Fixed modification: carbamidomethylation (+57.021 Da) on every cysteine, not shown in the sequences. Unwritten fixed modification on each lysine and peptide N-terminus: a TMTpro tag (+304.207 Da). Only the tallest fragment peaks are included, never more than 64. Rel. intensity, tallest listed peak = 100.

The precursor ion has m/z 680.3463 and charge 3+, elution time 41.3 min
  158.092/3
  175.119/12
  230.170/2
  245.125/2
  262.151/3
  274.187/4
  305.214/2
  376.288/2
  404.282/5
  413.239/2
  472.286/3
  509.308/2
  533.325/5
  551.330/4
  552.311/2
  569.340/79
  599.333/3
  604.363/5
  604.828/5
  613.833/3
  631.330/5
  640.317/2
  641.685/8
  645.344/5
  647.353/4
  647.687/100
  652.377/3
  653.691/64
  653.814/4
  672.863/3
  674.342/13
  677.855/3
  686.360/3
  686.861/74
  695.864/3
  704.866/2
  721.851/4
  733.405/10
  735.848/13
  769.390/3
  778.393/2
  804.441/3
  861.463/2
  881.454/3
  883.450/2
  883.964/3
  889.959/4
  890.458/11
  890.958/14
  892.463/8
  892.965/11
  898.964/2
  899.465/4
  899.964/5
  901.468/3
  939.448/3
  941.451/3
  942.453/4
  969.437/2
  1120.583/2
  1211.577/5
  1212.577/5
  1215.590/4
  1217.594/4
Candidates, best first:
* VEAEAGGSGART(ph)PPLSR (0.98)
Formula: C76[13C]7H141N24[15N]2O31P
Theoretical neutral mass: 2038.0169 Da
Mass error: +0.1 ppm
Backbone bonds with an ion: 11 of 16
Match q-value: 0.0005
Organism: Homo sapiens
Residues whose order the peaks leave open: G7-R11, P14-L15
Annotation:
precursor-H3PO4+++ 647.687
y5+ 569.340
b12-H3PO4++ 686.861
precursor-H2O+++ 674.342
b12++ 735.848
y1+ 175.119
b4+ 733.405
b11++ 645.344
b1+ 404.282
y13-H3PO4++ 604.828
b2+ 533.325
b3+ 604.363
y5-H2O+ 551.330
y13++ 653.814
b16-H3PO4++ 883.964
y16-H3PO4++ 769.390
y2+ 262.151
y6-H3PO4+ 652.377
y4+ 472.286
y1-NH3+ 158.092
b5+ 804.441
y15-H3PO4++ 704.866
y5-NH3+ 552.311
a1+ 376.288
y2-NH3+ 245.125
cleaved tag 305.214
b6+ 861.463

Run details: Source organism: Homo sapiens. The sample: run type: fraction series; extract: Fe-NTA phosphopeptide enrichment; fraction: 19. Proteolytic enzyme: trypsin. The instrument in this experiment was Orbitrap Ascend; ions were fragmented by HCD.